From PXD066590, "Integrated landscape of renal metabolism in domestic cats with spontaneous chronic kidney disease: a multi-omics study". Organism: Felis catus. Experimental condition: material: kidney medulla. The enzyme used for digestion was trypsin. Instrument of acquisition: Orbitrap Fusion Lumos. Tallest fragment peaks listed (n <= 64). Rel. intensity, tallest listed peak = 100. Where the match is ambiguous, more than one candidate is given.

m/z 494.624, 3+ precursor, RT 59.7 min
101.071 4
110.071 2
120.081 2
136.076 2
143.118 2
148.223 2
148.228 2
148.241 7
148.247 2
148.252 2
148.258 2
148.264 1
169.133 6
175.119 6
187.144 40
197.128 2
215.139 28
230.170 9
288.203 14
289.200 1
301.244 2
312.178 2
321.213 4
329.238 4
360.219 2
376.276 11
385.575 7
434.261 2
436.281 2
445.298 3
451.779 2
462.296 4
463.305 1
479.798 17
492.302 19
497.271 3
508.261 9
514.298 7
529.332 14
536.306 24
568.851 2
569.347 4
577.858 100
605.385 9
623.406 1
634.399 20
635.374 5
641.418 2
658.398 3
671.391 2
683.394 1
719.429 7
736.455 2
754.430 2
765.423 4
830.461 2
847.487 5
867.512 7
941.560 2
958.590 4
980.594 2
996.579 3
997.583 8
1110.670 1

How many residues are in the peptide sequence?
Length: 8 residues.

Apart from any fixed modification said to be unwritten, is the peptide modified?
Yes, the peptide carries a TMT 6/10/11-plex tag on the N-terminus, carbamidomethylation on C7 and a TMT 6/10/11-plex tag on K8.

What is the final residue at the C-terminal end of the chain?
Residue: lysine (K).

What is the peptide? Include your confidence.
[TMT6plex]-VYINQVC[Carbamidomethyl]K[TMT6plex]
P(correct): 99%

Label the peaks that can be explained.
101.07 imm Q; 136.08 imm Y; 230.17 whole tag; 301.24 a1; 329.24 b1; 376.28 y1; 492.30 b2; 536.31 y2; 605.39 b3; 635.37 y3; 719.43 b4; 830.46 b5-NH3; 847.49 b5

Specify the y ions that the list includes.
y1, y2 and y3.

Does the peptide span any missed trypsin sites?
Missed cleavages: none.

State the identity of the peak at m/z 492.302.
The annotation at m/z 492.302 is b2, which stands for the first 2 residues (VY), charge 1+.

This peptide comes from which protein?
Armadillo repeat-containing domain-containing protein (LYPLA2, A0ABI7XYJ4), residues 205 to 212.